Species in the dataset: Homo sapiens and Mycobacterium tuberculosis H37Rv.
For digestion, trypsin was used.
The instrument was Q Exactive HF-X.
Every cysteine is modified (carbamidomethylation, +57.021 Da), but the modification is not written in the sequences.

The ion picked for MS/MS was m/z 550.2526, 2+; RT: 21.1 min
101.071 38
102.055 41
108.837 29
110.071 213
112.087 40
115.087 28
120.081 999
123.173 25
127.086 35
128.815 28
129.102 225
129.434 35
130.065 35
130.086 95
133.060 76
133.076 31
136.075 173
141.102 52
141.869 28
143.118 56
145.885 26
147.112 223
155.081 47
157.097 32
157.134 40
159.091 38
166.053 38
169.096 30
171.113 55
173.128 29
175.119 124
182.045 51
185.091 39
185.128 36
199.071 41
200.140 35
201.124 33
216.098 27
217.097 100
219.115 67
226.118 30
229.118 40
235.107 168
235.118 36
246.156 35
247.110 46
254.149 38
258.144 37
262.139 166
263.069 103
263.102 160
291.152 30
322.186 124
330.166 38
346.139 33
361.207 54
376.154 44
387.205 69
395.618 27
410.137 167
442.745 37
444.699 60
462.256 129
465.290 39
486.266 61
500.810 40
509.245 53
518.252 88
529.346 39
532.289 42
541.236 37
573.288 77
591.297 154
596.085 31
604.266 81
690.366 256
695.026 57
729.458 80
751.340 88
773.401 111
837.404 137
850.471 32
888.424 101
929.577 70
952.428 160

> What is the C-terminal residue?
Lysine, symbol K.

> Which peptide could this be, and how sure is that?
FDM[+15.9949]VETVDK
Confidence in the match: 0.99

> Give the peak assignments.
102.055 imm E
120.081 imm F
129.102 y1-H2O
130.086 y1-NH3
147.112 y1
173.128 internal TV-CO
201.124 internal TV
219.115 internal M[+15.9949]V-CO
229.118 internal VE
235.107 a2
247.110 internal M[+15.9949]V
262.139 y2
263.069 internal DM[+15.9949]
263.102 b2
330.166 internal VET
346.139 b3-CH4SO
361.207 y3
376.154 internal M[+15.9949]VE
410.137 b3
462.256 y4
518.252 precursor-CH4SO²⁺
573.288 y5-H2O
591.297 y5
690.366 y6
773.401 y7-CH4SO
837.404 y7
888.424 y8-CH4SO
952.428 y8

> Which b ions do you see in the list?
b2 and b3.

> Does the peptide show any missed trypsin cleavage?
Count: 0.